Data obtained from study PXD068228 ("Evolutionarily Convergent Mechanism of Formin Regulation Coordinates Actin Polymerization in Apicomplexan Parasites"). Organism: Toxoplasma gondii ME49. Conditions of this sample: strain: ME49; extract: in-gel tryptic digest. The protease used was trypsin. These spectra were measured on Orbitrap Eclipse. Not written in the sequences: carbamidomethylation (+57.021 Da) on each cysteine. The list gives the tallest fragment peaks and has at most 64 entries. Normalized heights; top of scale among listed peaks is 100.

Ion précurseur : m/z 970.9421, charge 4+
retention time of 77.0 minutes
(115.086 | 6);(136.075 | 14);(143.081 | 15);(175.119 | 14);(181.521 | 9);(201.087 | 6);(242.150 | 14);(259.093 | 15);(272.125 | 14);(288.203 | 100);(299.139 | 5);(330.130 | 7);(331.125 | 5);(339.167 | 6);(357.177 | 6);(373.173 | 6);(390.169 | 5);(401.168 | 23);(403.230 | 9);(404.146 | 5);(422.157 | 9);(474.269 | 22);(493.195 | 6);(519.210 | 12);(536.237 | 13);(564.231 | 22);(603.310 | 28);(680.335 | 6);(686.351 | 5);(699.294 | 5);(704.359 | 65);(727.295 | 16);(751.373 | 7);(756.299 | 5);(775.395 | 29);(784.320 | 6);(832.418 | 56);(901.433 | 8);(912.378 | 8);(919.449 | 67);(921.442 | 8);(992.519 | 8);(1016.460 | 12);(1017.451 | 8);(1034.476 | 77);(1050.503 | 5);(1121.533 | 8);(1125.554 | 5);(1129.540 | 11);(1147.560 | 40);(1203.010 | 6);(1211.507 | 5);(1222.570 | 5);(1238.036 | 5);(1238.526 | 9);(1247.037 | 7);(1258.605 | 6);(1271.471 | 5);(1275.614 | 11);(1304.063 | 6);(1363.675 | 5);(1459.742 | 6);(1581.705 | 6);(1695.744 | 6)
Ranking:
1. AAEEYYGQDEDTGGQQTEQHLAALQLDSGATEADIR, 99%
PTMs: none; Chemical formula: C161H246N46O66; Calculated monoisotopic mass: 3879.7307 Da; Error: +2.2 ppm; Share of listed intensity explained: 86%; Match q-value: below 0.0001; Protein's organism: Toxoplasma gondii; Measured neutral mass: 3879.739 Da
Peak assignments: {"a2": 115.09, "imm(Y)": 136.08, "b2": 143.08, "y1": 175.12, "int AE": 201.09, "int LQ": 242.15, "int EE": 259.09, "b3": 272.13, "y2": 288.20, "int AEE": 330.13, "int DTGG": 331.13, "int QLD": 357.18, "a4": 373.17, "b4": 401.17, "y3": 403.23, "int EEY-H2O": 404.15, "int EEY": 422.16, "y4": 474.27, "int AEEY": 493.20, "a5": 536.24, "b5": 564.23, "y5": 603.31, "y6-H2O": 686.35, "a6": 699.29, "y6": 704.36, "b6": 727.30, "y7": 775.40, "b7": 784.32, "y8": 832.42, "y9-H2O": 901.43, "b8": 912.38, "y9": 919.45, "y10-H2O": 1016.46, "y10-NH3": 1017.45, "y10": 1034.48, "y21-NH3++": 1125.55, "y11-H2O": 1129.54, "y11": 1147.56, "b22++": 1211.51, "b23++": 1247.04, "b11": 1271.47, "y12": 1275.61, "y14": 1459.74, "b32-NH3++": 1695.74}